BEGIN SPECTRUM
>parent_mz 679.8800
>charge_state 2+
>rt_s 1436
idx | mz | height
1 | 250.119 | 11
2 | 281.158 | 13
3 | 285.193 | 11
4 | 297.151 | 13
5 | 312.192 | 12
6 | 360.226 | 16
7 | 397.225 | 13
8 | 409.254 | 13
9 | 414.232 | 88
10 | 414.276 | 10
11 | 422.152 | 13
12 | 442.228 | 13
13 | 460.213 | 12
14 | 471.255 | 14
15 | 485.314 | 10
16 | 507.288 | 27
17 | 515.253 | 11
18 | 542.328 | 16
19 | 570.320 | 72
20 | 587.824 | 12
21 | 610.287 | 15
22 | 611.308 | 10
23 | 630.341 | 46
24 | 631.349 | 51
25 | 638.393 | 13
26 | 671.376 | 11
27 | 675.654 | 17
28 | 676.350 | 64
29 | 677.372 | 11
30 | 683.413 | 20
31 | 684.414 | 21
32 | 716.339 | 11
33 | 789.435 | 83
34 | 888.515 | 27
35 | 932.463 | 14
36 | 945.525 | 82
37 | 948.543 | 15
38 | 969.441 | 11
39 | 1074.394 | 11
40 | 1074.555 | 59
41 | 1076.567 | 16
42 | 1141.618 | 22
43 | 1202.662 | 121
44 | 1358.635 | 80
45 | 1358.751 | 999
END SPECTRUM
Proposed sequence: VGKEGVITVEEAK
Probability correct: 0.99
Chemical formula: C59H103N15O21
Monoisotopic mass: 1357.7453 Da
Precursor error: +0.1 ppm
Share of listed intensity explained: 78%
Cleavages seen: 8 of 12
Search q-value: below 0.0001
Protein: Chaperonin GroEL (groEL, A5FIV1)
Protein positions: 169-181
Annotation:
  1358.751 precursor
  1202.662 y11
  414.232 b4
  789.435 y7
  945.525 y9
  570.320 b6
  676.350 y6
  1074.555 y10
  630.341 y12 2+
  888.515 y8
  1141.618 b11
  683.413 b7
  542.328 a6
  471.255 b5
  671.376 precursor-NH3 2+
  285.193 b3

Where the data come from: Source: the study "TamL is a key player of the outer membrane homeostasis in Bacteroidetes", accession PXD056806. The biological source of the sample is Flavobacterium johnsoniae. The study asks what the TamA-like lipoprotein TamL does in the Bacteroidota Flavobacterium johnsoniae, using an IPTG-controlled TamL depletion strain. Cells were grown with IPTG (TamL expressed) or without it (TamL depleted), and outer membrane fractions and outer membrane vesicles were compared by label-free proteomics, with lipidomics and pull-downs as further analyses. Conditions of this sample: medium: CYE medium. The peptides come from proteins digested with trypsin. Source instrument: timsTOF Pro.